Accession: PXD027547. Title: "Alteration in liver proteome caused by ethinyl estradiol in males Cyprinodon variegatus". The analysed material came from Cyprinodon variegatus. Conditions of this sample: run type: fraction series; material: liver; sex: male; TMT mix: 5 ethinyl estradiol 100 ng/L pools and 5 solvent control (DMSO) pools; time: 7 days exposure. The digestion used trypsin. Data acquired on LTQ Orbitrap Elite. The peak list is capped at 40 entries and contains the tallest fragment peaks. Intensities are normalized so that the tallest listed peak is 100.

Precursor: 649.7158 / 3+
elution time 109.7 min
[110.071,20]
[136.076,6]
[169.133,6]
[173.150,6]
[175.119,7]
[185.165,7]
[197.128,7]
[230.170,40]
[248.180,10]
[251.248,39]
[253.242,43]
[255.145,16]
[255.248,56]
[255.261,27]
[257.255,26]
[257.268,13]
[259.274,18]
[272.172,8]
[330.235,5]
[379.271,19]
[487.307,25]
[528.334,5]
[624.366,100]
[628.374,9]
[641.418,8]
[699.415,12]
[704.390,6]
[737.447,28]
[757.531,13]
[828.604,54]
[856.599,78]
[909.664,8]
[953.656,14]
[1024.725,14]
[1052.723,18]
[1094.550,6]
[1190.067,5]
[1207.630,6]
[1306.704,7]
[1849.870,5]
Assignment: no peptide assigned
Observed mass: 1946.126 Da